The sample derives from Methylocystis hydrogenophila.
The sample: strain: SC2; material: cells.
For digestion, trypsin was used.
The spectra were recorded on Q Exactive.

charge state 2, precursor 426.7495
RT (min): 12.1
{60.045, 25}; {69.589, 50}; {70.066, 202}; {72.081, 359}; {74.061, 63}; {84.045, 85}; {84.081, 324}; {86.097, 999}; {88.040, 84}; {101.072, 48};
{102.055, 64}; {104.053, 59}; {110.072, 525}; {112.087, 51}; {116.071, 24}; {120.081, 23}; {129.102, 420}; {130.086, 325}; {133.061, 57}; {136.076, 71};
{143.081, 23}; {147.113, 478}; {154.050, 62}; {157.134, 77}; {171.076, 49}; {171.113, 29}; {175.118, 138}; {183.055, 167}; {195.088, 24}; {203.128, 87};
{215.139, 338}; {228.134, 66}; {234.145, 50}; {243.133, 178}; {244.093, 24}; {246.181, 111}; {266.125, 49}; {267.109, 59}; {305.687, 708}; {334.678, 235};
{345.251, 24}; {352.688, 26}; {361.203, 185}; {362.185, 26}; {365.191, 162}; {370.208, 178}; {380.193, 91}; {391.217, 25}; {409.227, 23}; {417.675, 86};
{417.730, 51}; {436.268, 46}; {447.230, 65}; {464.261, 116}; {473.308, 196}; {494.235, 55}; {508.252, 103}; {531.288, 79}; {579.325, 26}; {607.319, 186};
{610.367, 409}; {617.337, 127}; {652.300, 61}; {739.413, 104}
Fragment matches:
mz,ion
147.113,y1
246.181,y2
345.251,y3
473.308,y5
610.367,y6
305.687,y6++
739.413,y7
370.208,y7++
243.133,b2
380.193,b3
508.252,b5
607.319,b6
129.102,y1-H2O
130.086,y1-NH3
361.203,y7-H2O++
362.185,b3-H2O
215.139,a2
579.325,a6
171.113,int AV
195.088,int HG
228.134,int GAV
266.125,int HGA
267.109,int EH
365.191,int HGAV
72.081,imm V
84.045,imm E-H2O
84.081,imm K-NH3
86.097,imm L/I
102.055,imm E
110.072,imm H
Sequence: IEHGAVVK [99%]
PTMs: none
Mass error: -2.4 ppm
Cleavages seen: 6 of 7
Protein match: Uncharacterized protein (EHO51_13475, A0A3G8M985)
Protein positions: 53-60
Order taken from the database: G4-A5